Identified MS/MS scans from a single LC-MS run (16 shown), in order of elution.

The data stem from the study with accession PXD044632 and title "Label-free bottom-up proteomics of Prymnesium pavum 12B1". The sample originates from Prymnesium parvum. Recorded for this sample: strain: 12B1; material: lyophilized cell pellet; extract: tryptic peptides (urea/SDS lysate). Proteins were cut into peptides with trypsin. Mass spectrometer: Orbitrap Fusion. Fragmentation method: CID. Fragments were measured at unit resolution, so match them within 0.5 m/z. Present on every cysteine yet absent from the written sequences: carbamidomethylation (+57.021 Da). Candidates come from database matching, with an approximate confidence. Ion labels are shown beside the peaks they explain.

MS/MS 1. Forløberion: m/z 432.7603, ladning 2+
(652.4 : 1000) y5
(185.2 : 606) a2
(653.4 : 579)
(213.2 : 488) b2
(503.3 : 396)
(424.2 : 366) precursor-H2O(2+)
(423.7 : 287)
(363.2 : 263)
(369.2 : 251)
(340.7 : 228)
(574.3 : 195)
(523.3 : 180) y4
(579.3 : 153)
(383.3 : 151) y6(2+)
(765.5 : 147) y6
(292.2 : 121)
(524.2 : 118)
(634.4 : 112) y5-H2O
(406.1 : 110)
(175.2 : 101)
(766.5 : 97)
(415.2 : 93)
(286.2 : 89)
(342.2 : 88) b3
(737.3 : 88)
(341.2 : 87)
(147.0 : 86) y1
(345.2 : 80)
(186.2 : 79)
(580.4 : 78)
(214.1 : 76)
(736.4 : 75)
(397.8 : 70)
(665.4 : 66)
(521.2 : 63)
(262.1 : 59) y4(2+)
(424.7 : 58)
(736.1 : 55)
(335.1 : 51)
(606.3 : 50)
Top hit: VLETFKK - good
Chemical formula: C41H69N9O11 | Calculated mass: 863.5117 Da | Bonds covered: 4 of 6 | Organism: Prymnesium parvum | Precursor neutral mass: 863.506 Da

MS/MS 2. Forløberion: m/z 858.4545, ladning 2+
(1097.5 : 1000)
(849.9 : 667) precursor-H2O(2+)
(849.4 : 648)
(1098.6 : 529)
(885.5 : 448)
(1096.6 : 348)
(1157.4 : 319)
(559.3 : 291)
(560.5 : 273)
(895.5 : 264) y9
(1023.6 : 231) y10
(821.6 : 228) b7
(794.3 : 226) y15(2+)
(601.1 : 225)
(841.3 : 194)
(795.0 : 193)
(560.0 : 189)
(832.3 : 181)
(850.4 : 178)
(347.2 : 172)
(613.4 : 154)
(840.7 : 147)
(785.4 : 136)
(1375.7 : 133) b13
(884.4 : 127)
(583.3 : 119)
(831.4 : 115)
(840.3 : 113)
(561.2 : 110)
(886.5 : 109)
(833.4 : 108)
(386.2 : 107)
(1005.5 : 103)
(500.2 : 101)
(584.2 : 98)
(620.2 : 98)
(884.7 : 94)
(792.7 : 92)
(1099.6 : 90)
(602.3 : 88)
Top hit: EILEAHKGPLTGEGHK - good
Chemical formula: C75H122N22O24 | Calculated mass: 1714.9002 Da | Bonds covered: 4 of 15 | Organism: Prymnesium parvum | Precursor neutral mass: 1714.894 Da

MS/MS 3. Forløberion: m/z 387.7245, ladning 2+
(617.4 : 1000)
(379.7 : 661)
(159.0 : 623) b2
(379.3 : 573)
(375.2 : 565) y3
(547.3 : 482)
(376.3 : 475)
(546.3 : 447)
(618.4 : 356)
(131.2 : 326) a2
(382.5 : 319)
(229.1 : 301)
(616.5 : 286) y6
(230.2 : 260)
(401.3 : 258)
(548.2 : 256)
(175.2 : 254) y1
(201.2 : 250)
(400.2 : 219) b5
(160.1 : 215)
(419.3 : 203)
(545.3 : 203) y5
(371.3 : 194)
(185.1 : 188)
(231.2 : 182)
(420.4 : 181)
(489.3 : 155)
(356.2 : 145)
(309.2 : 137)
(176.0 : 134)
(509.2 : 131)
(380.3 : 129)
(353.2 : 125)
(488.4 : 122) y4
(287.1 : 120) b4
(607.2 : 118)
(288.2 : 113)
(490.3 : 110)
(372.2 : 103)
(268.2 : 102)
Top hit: SAAGISLR - firm
Chemical formula: C32H59N11O11 | Calculated mass: 773.4396 Da | Bonds covered: 5 of 7 | Organism: Prymnesium parvum | Precursor neutral mass: 773.434 Da

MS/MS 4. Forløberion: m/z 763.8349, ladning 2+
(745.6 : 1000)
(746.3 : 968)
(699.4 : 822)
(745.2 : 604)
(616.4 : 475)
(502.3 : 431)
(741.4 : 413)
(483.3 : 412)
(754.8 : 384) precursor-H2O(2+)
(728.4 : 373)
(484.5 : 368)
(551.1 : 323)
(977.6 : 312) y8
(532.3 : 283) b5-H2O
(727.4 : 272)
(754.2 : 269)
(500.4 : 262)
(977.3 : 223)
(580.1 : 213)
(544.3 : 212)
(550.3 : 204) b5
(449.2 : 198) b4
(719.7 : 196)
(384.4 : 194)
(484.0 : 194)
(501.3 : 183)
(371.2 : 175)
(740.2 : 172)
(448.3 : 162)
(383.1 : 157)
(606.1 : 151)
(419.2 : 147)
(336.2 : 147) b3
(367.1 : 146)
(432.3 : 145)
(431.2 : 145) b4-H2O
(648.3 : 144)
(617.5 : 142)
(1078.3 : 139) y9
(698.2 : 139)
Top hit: SM[Oxidation]TLTPEEEAQM[Oxidation]K - good
Chemical formula: C61H103N15O26S2 | Calculated mass: 1525.6640 Da | Bonds covered: 3 of 12 | Organism: Prymnesium parvum | Precursor neutral mass: 1525.655 Da

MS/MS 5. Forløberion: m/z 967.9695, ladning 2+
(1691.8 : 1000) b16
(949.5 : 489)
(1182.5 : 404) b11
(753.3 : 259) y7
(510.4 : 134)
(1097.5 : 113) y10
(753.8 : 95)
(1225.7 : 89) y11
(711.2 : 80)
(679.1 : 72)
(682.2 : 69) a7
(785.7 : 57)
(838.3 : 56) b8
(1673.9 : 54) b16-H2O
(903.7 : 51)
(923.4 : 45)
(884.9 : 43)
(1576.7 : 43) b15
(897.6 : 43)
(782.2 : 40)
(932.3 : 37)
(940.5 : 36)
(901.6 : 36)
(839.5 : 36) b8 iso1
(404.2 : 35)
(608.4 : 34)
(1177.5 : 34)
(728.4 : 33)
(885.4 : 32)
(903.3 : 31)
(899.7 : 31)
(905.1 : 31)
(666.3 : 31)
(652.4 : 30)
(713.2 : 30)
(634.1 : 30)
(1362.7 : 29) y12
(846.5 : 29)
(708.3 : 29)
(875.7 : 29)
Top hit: LATDTAHQSQEPPSLDPK - good
Chemical formula: C82H131N23O31 | Calculated mass: 1933.9381 Da | Bonds covered: 6 of 17 | Organism: Prymnesium parvum | Precursor neutral mass: 1933.924 Da

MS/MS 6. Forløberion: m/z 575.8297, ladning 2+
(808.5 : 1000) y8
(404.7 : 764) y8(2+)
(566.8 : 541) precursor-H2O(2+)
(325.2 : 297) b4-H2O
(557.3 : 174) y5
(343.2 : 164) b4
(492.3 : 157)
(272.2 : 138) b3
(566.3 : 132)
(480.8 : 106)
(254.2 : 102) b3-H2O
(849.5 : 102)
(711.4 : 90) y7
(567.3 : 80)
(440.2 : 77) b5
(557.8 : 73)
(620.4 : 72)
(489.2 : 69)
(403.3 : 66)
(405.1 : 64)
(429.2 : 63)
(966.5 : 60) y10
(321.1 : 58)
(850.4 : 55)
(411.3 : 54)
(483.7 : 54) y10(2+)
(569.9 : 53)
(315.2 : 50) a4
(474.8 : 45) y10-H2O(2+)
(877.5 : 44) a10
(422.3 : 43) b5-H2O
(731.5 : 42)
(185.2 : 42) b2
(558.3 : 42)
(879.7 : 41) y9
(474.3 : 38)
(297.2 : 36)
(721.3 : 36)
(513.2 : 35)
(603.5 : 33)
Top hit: LASAPPGTPIAR - good
Chemical formula: C51H87N15O15 | Calculated mass: 1149.6506 Da | Bonds covered: 5 of 11 | Organism: Prymnesium parvum | Precursor neutral mass: 1149.645 Da

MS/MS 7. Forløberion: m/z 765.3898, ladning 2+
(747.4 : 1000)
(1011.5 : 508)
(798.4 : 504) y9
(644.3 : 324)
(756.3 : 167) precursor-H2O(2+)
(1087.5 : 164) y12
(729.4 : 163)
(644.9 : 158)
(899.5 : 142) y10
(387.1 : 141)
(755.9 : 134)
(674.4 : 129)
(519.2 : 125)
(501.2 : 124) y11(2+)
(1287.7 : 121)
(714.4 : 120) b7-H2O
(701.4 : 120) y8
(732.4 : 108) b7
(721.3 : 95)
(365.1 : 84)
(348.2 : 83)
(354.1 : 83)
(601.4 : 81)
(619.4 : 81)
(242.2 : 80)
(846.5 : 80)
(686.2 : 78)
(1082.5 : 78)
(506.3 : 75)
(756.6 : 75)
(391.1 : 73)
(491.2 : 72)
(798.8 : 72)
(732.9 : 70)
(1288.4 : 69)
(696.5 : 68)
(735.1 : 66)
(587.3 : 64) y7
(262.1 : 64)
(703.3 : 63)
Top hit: ISELSTTPNPTAGGGK - good
Chemical formula: C64H108N18O25 | Calculated mass: 1528.7733 Da | Bonds covered: 6 of 15 | Organism: Prymnesium parvum | Precursor neutral mass: 1528.765 Da

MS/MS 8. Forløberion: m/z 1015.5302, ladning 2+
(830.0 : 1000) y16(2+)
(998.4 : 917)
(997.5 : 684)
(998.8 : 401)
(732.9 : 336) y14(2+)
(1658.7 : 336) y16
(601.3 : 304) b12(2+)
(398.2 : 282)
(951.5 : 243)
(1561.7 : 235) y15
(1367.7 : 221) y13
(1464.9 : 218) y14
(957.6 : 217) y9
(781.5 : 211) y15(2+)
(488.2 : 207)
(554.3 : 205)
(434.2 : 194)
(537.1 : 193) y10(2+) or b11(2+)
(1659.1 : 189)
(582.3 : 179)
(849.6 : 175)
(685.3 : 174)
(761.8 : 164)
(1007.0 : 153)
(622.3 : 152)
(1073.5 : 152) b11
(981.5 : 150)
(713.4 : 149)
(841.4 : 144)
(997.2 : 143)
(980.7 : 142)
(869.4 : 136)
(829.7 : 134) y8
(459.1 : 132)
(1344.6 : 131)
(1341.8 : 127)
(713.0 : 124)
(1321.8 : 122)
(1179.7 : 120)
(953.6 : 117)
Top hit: GGEKPPPPPTDQAAIAIQSR - good
Chemical formula: C88H144N26O29 | Calculated mass: 2029.0593 Da | Bonds covered: 6 of 19 | Organism: Prymnesium parvum | Precursor neutral mass: 2029.046 Da

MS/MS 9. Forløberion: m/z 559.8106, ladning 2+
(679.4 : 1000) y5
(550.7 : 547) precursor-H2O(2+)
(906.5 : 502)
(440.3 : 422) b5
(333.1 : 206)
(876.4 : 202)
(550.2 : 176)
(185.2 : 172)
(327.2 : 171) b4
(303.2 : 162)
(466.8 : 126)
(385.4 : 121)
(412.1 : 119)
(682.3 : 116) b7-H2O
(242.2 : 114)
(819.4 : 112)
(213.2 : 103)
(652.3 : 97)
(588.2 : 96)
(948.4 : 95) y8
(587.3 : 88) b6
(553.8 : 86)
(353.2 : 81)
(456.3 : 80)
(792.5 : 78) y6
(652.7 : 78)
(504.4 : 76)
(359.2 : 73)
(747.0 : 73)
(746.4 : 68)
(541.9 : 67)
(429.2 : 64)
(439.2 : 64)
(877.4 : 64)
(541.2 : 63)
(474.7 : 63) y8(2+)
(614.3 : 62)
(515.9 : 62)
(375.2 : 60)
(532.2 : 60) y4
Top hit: VAGVIFLDER - good
Chemical formula: C51H83N13O15 | Calculated mass: 1117.6132 Da | Bonds covered: 4 of 9 | Organism: Prymnesium parvum | Precursor neutral mass: 1117.607 Da

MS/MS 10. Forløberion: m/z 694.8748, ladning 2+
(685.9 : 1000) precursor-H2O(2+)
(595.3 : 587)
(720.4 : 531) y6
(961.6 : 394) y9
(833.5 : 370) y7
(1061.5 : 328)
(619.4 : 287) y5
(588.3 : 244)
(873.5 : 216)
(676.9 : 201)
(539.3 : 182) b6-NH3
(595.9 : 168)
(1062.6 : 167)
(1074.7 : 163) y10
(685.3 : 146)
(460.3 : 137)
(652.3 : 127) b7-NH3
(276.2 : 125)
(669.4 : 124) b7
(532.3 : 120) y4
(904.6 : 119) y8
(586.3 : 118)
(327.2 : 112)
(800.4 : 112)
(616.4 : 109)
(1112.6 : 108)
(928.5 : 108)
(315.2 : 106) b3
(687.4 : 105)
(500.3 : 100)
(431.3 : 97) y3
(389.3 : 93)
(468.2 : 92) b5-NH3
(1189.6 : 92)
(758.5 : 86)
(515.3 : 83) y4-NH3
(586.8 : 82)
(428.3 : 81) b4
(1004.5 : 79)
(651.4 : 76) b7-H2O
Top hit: QSVLGAITSTQQR - firm
Chemical formula: C57H101N19O21 | Calculated mass: 1387.7419 Da | Bonds covered: 8 of 12 | Organism: Prymnesium parvum | Precursor neutral mass: 1387.735 Da

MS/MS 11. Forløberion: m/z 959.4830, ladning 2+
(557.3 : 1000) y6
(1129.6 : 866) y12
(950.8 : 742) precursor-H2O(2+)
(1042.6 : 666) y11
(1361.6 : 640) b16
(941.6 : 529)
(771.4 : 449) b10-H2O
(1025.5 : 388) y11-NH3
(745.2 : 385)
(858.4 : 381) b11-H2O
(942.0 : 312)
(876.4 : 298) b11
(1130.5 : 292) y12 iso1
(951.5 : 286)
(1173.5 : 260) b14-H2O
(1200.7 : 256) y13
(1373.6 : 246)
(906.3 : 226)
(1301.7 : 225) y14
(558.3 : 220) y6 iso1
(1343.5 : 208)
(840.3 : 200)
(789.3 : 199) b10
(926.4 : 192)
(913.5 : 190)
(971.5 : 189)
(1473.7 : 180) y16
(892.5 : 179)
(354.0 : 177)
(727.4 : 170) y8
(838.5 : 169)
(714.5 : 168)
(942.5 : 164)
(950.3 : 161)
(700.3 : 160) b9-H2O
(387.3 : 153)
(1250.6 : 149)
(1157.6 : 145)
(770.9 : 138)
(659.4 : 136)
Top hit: AATSGGTATASPFAGLPAANGK - good
Chemical formula: C82H132N24O29 | Calculated mass: 1916.9592 Da | Bonds covered: 7 of 21 | Organism: Prymnesium parvum | Precursor neutral mass: 1916.951 Da

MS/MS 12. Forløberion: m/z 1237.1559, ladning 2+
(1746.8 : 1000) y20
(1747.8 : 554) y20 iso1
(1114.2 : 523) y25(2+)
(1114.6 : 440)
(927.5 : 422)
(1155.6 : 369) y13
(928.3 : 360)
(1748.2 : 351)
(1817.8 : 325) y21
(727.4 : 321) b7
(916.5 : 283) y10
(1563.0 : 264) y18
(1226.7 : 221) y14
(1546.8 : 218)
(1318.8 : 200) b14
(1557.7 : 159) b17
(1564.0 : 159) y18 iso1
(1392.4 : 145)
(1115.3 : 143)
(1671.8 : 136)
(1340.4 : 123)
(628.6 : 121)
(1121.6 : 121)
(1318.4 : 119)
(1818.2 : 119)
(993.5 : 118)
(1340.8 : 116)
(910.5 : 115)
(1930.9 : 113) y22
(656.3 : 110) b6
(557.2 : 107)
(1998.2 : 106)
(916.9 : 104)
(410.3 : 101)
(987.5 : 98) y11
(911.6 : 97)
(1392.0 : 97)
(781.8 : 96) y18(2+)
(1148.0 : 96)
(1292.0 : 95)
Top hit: FVPQAIAPSPPAAAPAAPATAVGASSR - good
Chemical formula: C111H177N31O33 | Calculated mass: 2472.3125 Da | Bonds covered: 9 of 26 | Organism: Prymnesium parvum | Precursor neutral mass: 2472.297 Da

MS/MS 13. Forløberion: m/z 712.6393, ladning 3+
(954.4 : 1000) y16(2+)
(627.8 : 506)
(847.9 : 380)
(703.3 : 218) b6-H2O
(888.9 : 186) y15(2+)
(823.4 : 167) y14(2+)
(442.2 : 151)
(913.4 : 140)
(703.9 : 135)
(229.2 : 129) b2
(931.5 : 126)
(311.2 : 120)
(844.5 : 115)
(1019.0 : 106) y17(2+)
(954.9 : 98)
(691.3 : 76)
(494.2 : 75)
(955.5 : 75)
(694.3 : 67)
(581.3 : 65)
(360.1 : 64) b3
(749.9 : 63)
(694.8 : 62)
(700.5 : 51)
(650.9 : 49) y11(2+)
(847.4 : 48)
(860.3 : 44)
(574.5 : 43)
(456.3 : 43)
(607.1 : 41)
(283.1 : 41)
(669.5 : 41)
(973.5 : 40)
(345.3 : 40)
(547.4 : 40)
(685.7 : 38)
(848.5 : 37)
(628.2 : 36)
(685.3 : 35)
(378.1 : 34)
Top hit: VEMMDDDSFYKEEVDGVK - good
Chemical formula: C91H138N20O35S2 | Calculated mass: 2134.9075 Da | Bonds covered: 5 of 17 | Organism: Prymnesium parvum | Precursor neutral mass: 2134.896 Da

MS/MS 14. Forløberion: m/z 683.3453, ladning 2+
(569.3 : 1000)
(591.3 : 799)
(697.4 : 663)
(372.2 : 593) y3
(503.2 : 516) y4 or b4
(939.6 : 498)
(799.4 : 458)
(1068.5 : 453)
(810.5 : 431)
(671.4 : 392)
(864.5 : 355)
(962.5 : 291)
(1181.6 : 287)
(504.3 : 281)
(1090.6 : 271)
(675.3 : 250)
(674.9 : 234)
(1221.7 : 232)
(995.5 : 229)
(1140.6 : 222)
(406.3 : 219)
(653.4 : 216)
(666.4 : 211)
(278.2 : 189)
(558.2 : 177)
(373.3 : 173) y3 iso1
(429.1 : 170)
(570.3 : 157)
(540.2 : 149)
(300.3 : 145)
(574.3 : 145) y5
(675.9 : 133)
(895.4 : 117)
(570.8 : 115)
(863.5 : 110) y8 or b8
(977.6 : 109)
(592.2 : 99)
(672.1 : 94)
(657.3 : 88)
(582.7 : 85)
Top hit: LLFESMAAMPQK - good
Chemical formula: C61H100N14O17S2 | Calculated mass: 1364.6832 Da | Bonds covered: 2 of 11 | Organism: Prymnesium parvum | Precursor neutral mass: 1364.676 Da

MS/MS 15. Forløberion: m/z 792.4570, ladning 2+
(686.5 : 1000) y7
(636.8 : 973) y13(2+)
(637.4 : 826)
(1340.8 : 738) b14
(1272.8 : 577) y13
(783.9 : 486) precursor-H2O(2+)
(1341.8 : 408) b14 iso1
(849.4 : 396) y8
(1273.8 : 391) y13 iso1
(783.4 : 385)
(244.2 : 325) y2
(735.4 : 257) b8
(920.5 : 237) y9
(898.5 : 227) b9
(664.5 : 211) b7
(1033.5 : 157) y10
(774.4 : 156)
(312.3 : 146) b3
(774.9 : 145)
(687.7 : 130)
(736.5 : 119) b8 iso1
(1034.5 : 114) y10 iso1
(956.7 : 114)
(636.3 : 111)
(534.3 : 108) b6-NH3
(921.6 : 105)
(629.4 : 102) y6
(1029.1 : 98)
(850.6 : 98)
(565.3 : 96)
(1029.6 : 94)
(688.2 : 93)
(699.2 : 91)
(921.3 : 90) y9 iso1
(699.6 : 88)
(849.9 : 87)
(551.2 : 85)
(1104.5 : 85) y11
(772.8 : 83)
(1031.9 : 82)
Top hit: LVVPAALAYGQSGLPK - firm
Chemical formula: C74H122N18O20 | Calculated mass: 1582.9083 Da | Bonds covered: 8 of 15 | Organism: Prymnesium parvum | Precursor neutral mass: 1582.899 Da

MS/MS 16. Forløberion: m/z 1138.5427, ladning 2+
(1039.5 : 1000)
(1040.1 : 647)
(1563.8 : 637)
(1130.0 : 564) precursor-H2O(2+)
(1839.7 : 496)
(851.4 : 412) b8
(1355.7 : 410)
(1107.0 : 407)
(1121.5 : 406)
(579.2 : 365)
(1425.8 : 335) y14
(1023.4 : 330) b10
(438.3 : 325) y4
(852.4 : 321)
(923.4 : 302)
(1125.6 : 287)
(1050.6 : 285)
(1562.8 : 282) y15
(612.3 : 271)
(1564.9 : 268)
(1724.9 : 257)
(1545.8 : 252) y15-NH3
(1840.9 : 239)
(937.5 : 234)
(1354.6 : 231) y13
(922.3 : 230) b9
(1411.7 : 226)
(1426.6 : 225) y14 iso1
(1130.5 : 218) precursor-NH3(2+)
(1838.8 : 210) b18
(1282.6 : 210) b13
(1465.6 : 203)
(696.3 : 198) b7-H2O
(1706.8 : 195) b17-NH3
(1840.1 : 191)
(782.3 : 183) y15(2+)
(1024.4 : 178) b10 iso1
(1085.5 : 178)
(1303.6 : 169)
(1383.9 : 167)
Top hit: [Gln->pyro-Glu]-QGLMTTVHATTASQLTVDGSM[Oxidation]K - good
Chemical formula: C94H158N26O35S2 | Calculated mass: 2275.0824 Da | Bonds covered: 6 of 21 | Precursor neutral mass: 2275.071 Da